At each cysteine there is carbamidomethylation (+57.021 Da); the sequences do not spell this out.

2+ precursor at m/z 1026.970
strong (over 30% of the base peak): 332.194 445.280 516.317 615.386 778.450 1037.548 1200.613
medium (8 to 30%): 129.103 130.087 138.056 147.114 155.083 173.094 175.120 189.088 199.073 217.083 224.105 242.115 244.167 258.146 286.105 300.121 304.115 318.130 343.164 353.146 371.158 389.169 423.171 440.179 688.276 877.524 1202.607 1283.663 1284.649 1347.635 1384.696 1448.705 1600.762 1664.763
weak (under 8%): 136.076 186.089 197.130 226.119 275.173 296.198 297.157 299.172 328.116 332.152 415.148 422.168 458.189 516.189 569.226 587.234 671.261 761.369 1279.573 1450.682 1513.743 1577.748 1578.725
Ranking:
1) ATSESETM[Oxidation]YCVYVAIGQK - 99%
PTMs: oxidation on M8 | Theoretical neutral mass: 2051.9180 Da | Measured neutral mass: 2051.925 Da | Order not shown by the fragments: A1-T2, S3-E4
Labelled peaks:
- y1-H2O, 129.103
- y1-NH3, 130.087
- imm. Y, 136.076
- y1, 147.114
- b2-H2O, 155.083
- b2, 173.094
- GQ internal, 186.089
- TS internal, 189.088
- SE-H2O internal, 199.073
- SE internal, 217.083
- b3-H2O, 242.115
- y2-NH3, 258.146
- y2, 275.173
- SES-H2O internal, 286.105
- IGQ internal, 299.172
- TSE-H2O internal, 300.121
- SES internal, 304.115
- TSE internal, 318.130
- y3, 332.194
- b4-H2O, 371.158
- b4, 389.169
- YCV internal, 423.171
- y4, 445.280
- b5-H2O, 458.189
- y5, 516.317
- b6-H2O, 587.234
- y6, 615.386
- b7-H2O, 688.276
- y7, 778.450
- y8, 877.524
- y9, 1037.548
- y10, 1200.613
- y11, 1347.635
- y12-CH4SO, 1384.696
- y12, 1448.705
- y13-CH4SO, 1513.743
- y13, 1577.748
- y14, 1664.763

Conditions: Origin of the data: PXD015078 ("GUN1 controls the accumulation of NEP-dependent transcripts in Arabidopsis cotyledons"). This sample is of Arabidopsis thaliana origin. Sample conditions: strain: Col-0; genotype: wild type; material: seedlings (cotyledons); treatment: none (no lincomycin); time: 6 days after sowing; extract: soluble protein fraction. Proteolytic enzyme: trypsin. Spectra from Q Exactive.